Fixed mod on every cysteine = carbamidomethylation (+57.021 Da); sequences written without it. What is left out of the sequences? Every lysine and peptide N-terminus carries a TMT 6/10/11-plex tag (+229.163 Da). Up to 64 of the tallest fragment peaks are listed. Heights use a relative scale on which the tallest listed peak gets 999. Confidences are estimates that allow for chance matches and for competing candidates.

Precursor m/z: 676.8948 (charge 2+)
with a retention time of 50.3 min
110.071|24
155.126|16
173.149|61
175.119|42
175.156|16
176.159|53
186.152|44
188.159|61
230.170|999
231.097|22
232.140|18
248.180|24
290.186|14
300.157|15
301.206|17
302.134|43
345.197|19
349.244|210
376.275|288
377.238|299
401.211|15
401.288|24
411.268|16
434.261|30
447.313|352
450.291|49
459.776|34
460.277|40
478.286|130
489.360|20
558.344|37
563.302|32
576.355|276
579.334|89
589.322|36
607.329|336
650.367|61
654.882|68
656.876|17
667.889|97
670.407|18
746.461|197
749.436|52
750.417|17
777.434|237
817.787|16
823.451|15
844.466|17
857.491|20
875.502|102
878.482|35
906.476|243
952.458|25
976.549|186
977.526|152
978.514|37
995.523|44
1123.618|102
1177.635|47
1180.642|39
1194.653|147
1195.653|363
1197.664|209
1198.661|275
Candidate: FTEAVEAK
ID confidence: confident
Other candidates: -
PTMs: only the fixed ones | Molecular formula: C56[13C]8H103N11[15N]2O18 | Calculated mass: 1351.7753 Da | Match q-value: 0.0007 | Cleavage: one end was not made by the enzyme | Order taken from the database: A4-V5
Matched peaks: 230.170 tag ion, 231.097 internal-TE, 300.157 internal-EAV, 302.134 internal-TEA, 349.244 a1, 376.275 y1, 377.238 b1, 447.313 y2, 450.291 a2, 460.277 b2-H2O, 478.286 b2, 558.344 y3-H2O, 576.355 y3, 579.334 a3, 589.322 b3-H2O, 607.329 b3, 667.889 prec-H2O^2, 746.461 y5, 749.436 a5, 777.434 b5, 857.491 y6-H2O, 875.502 y6, 878.482 a6, 906.476 b6, 976.549 y7

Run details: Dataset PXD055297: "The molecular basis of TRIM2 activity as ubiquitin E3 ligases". The study's record names Homo sapiens and Mus musculus. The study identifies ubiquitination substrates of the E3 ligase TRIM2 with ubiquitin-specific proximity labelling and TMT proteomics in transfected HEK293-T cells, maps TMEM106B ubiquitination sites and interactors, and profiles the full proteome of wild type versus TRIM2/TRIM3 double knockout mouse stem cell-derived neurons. Sample details: method: TMT isobaric labelling, high pH reversed-phase fractionation, nanoLC-MS/MS DDA; fraction: fraction 11. The digesting enzyme was trypsin. These are HCD spectra.